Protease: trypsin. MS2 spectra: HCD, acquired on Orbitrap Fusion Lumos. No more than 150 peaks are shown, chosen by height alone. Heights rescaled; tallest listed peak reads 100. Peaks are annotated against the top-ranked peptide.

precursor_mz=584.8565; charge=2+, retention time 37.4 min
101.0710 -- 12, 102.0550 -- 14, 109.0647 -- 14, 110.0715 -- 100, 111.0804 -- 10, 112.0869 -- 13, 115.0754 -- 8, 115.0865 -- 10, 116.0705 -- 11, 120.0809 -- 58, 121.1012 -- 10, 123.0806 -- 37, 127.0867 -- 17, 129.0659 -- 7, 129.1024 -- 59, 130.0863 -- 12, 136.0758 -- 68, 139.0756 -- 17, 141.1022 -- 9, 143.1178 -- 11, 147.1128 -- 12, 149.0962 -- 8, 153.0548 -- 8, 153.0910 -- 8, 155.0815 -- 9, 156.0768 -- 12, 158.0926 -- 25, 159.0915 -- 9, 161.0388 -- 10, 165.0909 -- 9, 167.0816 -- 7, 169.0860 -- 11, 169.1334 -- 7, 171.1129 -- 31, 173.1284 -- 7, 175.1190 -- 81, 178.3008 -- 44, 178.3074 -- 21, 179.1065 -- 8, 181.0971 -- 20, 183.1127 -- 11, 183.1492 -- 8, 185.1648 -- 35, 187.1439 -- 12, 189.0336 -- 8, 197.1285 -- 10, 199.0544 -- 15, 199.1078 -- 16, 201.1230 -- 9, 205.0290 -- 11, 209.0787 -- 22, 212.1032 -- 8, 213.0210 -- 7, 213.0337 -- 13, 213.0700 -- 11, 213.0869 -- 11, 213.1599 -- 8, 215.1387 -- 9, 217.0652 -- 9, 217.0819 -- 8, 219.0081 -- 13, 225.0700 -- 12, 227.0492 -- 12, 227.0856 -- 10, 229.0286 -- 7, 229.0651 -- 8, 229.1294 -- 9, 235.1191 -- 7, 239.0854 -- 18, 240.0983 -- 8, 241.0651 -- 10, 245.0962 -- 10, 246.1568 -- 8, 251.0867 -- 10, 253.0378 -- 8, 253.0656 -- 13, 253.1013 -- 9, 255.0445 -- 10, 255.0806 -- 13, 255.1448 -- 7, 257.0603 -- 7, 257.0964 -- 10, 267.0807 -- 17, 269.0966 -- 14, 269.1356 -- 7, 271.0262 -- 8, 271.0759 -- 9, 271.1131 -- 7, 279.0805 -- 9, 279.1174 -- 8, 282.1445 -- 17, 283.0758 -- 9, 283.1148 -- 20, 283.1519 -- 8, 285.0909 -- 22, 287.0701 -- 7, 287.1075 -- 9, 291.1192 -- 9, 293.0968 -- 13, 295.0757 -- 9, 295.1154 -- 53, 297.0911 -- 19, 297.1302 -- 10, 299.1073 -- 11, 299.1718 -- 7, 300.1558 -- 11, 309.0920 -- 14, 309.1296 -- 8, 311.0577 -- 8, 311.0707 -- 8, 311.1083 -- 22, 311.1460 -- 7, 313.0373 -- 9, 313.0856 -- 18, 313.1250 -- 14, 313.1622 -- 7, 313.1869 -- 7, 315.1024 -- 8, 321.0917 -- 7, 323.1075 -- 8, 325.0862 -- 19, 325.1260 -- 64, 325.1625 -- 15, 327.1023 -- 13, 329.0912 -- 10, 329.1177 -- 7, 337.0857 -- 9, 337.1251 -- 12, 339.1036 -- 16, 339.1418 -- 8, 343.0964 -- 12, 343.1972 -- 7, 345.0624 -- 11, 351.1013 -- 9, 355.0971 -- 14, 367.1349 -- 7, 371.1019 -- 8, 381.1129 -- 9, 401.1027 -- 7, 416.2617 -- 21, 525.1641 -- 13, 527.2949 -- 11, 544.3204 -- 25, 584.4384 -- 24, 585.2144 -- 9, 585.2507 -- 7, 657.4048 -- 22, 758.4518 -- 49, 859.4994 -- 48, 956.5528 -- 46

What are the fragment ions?
mz,ion
101.0710,immonium Q
112.0869,immonium R-NH3
158.0926,y_1-NH3
175.1190,y_1
185.1648,a_2
213.1599,b_2
229.1294,y_2-NH3
246.1568,y_2
416.2617,y_4
527.2949,y_5-NH3
544.3204,y_5
657.4048,y_6
758.4518,y_7
859.4994,y_8
956.5528,y_9

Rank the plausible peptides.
{"VIPTTLQAVAR": "high"}

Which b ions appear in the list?
b2.

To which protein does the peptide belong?
Transmembrane protein (O3P69_012646, A0AAW0SBZ8), residues 29 to 39; number of other genes with the same peptide: 3.